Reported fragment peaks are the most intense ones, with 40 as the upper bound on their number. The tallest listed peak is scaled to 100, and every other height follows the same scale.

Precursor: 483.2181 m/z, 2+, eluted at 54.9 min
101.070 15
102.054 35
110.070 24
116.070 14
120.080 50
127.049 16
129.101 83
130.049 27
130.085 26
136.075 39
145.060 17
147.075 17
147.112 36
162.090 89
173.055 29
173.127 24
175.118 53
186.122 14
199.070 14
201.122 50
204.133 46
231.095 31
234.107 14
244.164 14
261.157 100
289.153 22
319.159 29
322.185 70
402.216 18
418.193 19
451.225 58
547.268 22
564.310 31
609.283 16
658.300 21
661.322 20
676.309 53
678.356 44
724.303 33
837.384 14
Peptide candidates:
#1 DGDNLEFR | confident
Backbone bonds with an ion: 6 of 7
Source protein: Rhomboid family intramembrane serine protease (GXM18_23925, A0ABX6JDQ4)
Protein positions: 251-258
Organism: Blautia producta
Precursor neutral mass: 964.422 Da
Residues the ladder does not order: D1-G2
Labelled peaks:
102.054 → imm E
120.080 → imm F
145.060 → a2
173.055 → b2
175.118 → y1
322.185 → y2
451.225 → y3
564.310 → y4
661.322 → y5-NH3
678.356 → y5

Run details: The sample was sourced from Blautia producta ATCC 27340 = DSM 2950. Conditions of this sample: strain: DSM 2950; genome: CP039126; material: cells; time: exponential phase; medium: YCFA; extract: low-molecular-weight fraction, basic depletion (ACN/TEAB). Digestion was done with trypsin. Acquired with HCD fragmentation.